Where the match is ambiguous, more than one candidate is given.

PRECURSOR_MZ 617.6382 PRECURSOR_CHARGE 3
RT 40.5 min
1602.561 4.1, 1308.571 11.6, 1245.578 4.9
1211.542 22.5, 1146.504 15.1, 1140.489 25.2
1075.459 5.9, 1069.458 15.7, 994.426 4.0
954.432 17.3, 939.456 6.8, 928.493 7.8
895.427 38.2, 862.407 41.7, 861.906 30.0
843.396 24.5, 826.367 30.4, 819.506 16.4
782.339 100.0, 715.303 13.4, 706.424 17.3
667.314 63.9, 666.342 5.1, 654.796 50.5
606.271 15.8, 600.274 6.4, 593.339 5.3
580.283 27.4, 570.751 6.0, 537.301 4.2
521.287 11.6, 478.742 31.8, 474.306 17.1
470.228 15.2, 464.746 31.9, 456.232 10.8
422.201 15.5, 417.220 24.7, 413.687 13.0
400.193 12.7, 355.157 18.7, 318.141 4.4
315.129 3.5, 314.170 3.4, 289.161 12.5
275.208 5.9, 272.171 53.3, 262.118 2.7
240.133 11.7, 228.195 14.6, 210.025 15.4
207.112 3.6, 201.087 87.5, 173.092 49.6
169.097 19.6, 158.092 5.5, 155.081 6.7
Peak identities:
158.092: y1-NH3
289.161: y3
400.193: y4-NH3
413.687: b7-NH3(2+)
417.220: y4
422.201: b7(2+)
470.228: b8-NH3(2+)
478.742: b8(2+)
580.283: y5
667.314: y6
782.339: y7
826.367: b7-NH3
843.396: b7
861.906: y15(2+)
862.407: y15(2+)+i
895.427: y8
939.456: b8-NH3
Best candidate: KDGREQELIDSYQGGR (very strong)
Bonds covered: 8 of 15
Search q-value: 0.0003
Neutral mass: 1849.893 Da
Residues the ladder does not order: D2-E7, G14-R16

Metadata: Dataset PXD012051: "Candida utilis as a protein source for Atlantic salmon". organism=Salmo salar. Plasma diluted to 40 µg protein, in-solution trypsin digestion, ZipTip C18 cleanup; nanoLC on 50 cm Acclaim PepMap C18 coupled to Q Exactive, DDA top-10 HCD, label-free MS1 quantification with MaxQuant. Experimental condition: material: blood plasma. Cleavage enzyme: trypsin. Source instrument: Q Exactive.